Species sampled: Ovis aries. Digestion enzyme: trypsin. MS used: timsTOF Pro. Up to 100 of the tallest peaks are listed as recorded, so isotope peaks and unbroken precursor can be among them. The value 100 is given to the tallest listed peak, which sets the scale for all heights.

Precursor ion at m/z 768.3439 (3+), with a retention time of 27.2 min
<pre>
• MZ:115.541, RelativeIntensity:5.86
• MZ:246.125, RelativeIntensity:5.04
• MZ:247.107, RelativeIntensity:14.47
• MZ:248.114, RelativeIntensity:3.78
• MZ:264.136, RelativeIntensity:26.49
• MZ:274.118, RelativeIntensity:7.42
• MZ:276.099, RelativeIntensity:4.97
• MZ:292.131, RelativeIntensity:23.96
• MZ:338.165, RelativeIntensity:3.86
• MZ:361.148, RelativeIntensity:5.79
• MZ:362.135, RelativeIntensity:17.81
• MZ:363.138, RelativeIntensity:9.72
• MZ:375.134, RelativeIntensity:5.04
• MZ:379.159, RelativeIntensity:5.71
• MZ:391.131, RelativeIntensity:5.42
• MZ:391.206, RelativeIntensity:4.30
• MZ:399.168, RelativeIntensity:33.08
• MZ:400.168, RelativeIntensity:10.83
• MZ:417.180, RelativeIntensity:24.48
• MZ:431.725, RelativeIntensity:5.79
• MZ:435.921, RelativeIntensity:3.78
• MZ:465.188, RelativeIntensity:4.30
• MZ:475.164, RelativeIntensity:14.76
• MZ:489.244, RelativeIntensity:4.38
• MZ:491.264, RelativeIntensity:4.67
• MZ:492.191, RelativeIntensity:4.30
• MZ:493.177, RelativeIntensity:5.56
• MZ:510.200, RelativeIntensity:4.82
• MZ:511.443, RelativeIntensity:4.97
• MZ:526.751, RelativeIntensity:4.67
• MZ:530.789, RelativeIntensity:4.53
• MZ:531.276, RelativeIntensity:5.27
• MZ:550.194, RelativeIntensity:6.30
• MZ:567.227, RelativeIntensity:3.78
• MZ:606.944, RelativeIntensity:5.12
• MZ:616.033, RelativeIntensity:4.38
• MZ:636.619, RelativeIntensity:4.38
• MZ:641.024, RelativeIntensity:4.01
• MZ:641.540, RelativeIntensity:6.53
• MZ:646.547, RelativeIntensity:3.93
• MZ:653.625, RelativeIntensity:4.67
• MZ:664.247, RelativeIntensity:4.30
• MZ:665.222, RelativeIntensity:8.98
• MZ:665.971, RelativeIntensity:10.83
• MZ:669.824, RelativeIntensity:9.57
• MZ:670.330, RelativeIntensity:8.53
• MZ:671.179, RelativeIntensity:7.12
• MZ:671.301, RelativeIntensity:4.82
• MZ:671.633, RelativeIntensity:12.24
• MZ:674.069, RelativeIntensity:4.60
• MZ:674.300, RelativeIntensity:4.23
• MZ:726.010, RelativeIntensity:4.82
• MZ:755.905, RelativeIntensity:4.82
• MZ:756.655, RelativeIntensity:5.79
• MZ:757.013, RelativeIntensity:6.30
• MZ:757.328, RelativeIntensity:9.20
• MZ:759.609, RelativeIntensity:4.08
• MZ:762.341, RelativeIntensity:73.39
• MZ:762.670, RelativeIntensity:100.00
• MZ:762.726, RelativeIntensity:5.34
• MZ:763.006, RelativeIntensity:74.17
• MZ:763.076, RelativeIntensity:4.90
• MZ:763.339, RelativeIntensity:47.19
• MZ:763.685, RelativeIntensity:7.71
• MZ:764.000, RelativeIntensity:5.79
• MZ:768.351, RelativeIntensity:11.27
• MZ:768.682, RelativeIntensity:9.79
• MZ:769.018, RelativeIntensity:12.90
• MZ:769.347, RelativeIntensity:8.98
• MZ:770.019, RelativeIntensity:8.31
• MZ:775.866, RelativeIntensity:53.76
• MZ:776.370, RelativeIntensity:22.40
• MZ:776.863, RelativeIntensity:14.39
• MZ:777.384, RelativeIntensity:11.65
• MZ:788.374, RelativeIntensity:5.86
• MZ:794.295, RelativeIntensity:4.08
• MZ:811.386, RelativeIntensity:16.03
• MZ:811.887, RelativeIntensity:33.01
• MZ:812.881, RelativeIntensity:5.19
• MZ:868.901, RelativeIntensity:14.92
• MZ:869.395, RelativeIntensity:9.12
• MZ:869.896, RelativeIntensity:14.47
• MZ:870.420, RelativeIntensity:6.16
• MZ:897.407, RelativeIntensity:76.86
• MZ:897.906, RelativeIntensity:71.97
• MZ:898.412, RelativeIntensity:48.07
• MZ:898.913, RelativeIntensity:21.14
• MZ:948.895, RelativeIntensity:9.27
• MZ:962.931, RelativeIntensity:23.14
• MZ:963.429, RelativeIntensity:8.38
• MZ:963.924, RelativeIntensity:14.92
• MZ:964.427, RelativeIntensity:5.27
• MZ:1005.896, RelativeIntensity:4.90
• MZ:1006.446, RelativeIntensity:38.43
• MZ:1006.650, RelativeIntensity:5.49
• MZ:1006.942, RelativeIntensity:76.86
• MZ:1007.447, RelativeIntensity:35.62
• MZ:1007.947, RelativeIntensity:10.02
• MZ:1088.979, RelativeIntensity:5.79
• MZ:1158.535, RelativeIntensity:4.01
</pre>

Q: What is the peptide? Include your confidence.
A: QYSMGDAPDYDRSQWLNEK (prob. 99%)

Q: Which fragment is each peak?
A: 264.14 a(2), 274.12 b(2)-H2O, 276.10 int(SMG), 292.13 b(2), 361.15 b(3)-H2O, 362.14 b(3)-NH3, 363.14 b(3)-NH3 isotope, 375.13 int(MGDA), 379.16 b(3), 391.13 int(SMGD), 492.19 b(4)-H2O, 493.18 b(4)-NH3, 510.20 b(4), 530.79 y(8)++, 550.19 b(5)-NH3, 567.23 b(5), 664.25 b(6)-H2O, 665.22 b(6)-NH3, 669.82 y(10)++, 670.33 y(10)++ isotope, 671.30 y(17)+++, 762.34 parent-H2O+++, 762.67 parent-H2O+++ isotope, 763.01 parent-H2O+++ 2nd isotope, 763.34 parent-H2O+++ 3rd isotope, 775.87 y(12)++, 776.37 y(12)++ isotope, 811.39 y(13)++, 868.90 y(14)++, 897.41 y(15)++, 897.91 y(15)++ isotope, 898.41 y(15)++ 2nd isotope, 898.91 y(15)++ 3rd isotope, 948.90 b(16)-NH3++, 962.93 y(16)++, 963.43 y(16)++ isotope, 963.92 y(16)++ 2nd isotope, 964.43 y(16)++ 3rd isotope, 1006.45 y(17)++, 1006.94 y(17)++ isotope, 1007.45 y(17)++ 2nd isotope, 1007.95 y(17)++ 3rd isotope, 1158.54 y(9)-NH3